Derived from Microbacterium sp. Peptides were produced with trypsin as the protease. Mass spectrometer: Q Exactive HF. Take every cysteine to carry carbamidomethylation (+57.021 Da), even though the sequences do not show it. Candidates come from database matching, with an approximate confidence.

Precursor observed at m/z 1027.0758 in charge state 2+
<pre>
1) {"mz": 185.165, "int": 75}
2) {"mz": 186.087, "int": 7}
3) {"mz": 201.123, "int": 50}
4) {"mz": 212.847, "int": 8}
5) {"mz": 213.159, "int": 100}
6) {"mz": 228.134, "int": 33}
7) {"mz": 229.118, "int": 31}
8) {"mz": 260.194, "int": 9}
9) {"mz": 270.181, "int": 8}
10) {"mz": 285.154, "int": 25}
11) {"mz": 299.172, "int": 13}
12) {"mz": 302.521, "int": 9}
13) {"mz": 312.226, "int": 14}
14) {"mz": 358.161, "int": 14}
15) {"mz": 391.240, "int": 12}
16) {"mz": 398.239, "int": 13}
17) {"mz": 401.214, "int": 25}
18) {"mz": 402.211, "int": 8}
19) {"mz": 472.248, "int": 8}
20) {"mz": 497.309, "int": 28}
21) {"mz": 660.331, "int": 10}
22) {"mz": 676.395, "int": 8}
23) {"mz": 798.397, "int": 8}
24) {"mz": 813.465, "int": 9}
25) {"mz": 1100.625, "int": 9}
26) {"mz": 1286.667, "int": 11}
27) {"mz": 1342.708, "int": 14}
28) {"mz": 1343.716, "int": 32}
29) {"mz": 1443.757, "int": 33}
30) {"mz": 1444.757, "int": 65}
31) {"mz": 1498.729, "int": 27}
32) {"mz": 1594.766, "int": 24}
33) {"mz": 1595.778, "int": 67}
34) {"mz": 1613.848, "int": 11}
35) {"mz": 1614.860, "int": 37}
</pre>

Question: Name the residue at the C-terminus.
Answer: K, that is, lysine.

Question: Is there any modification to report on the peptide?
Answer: Nope.

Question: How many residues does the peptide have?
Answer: Residues: 20.

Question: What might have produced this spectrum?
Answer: VIVQGITGGEGTKHTALMLK 99%

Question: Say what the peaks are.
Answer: b2 = 213.159, a2 = 185.165, y14 = 1443.757, b5 = 497.309, internal-VQG = 285.154, b3 = 312.226, y13 = 1342.708, internal-QGI = 299.172, internal-IVQG = 398.239, y3 = 391.240, y16 = 1613.848, y7 = 813.465, y2 = 260.194, y6 = 676.395
Probably co-isolated: DIETPPANGEQLQSTAPER, charge 2, m/z 1027.00; its peaks: b2 = 229.118, b3 = 358.161, y3 = 401.214, y4 = 472.248, y6 = 660.331, y15 = 1594.766